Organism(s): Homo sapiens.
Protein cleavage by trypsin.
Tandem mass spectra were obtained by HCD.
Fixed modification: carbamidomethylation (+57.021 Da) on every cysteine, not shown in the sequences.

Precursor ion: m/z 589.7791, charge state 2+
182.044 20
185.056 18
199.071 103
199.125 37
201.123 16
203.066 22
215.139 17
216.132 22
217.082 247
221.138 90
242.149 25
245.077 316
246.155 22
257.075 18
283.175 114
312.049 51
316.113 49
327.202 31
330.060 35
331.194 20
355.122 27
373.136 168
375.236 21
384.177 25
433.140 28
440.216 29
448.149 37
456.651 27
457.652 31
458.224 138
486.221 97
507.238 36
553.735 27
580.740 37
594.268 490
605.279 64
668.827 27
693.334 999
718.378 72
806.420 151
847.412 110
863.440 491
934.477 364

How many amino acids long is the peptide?
Its length is 11 residues.

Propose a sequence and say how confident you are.
N[Deamidated]EAGIVSCTAR [near certain]

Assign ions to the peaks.
a2 = 217.082 | internal AGI = 242.149 | b2 = 245.077 | y2 = 246.155 | b3 = 316.113 | b4-H2O = 355.122 | b4 = 373.136 | a5 = 458.224 | b5 = 486.221 | y4 = 507.238 | y5 = 594.268 | y6 = 693.334 | y7 = 806.420 | y8 = 863.440 | y9 = 934.477

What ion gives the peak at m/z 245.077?
Peak m/z 245.077 -> b2: the first 2 residues (NE), charge 1+.

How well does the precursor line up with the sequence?
theoretical_mz=589.7771; error=+3.3 ppm.

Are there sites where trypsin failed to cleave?
Missed sites: 0.

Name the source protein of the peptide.
Myopalladin (MYPN, Q86TC9), residues 1250 to 1260 (not unique: other genes encoding it, 1).